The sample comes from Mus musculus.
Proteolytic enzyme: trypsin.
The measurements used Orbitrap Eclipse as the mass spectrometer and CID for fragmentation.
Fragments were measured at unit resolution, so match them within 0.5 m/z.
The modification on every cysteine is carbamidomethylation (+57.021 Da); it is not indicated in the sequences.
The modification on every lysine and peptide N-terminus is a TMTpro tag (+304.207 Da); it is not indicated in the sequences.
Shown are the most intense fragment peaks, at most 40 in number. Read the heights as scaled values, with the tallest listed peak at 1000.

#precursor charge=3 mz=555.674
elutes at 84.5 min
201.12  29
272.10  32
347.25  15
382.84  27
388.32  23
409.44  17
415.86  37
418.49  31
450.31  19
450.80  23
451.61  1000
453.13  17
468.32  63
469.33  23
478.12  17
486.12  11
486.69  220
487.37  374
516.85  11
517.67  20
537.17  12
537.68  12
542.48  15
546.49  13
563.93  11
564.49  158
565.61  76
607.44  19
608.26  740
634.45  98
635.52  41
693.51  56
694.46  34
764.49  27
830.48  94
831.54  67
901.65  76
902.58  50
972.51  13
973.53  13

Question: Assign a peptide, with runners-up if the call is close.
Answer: SLEPVAAELK (99%)

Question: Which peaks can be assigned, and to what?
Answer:
y4 2+	382.84
b5 2+	415.86
y5 2+	418.49
b6 2+ or y1	451.61
b7 2+	486.69
y2	564.49
y2 13C	565.61
b9 2+	608.26
b3	634.45
b3 13C	635.52
y3	693.51
y4	764.49
b5	830.48
b6	901.65
b6 13C	902.58